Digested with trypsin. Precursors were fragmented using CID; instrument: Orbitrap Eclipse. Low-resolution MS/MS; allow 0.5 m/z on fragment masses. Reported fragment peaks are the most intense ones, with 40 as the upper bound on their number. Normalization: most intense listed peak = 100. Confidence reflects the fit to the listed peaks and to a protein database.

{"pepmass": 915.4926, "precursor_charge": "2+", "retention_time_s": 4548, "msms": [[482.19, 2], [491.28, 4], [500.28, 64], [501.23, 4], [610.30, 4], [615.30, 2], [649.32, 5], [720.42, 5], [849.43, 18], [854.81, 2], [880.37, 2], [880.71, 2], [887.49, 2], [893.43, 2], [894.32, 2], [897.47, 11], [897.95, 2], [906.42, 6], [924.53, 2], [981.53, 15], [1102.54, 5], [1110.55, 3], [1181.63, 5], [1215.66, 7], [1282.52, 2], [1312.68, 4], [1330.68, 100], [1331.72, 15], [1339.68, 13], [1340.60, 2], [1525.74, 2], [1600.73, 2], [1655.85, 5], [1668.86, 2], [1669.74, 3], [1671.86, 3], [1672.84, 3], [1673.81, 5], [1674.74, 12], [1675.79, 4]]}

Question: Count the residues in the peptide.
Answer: It contains 14 residues.

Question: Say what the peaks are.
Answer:
m/z 500.28: y4
m/z 615.30: y5 +D
m/z 924.53: y8 +PVL
m/z 981.53: y9 +G
m/z 1110.55: y10 +E
m/z 1181.63: y11 +A
m/z 1339.68: y13 +GT
m/z 491.28: b1 +[TMTpro]-W
m/z 649.32: b3 +GT
m/z 720.42: b4 +A
m/z 849.43: b5 +E
m/z 1102.54: b8 +GPV
m/z 1215.66: b9 +L
m/z 1330.68: b10 +D
m/z 1655.85: b13 +PVE
m/z 1312.68: b10-H2O
m/z 501.23: y4 iso1
m/z 1331.72: b10 iso1
m/z 1340.60: y13 iso1

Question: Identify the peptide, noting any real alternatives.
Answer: [TMTpro]-WGTAEGPVLDPVER
Confidence in the match: very high
Other possibilities: n/a

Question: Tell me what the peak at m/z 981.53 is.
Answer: That peak, m/z 981.53, is y9: the last 9 residues (GPVLDPVER), charge 1+.

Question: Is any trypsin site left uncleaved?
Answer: None were missed.

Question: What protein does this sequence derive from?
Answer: Xylulose kinase (xylB, A0A291Q227), residues 445 to 458.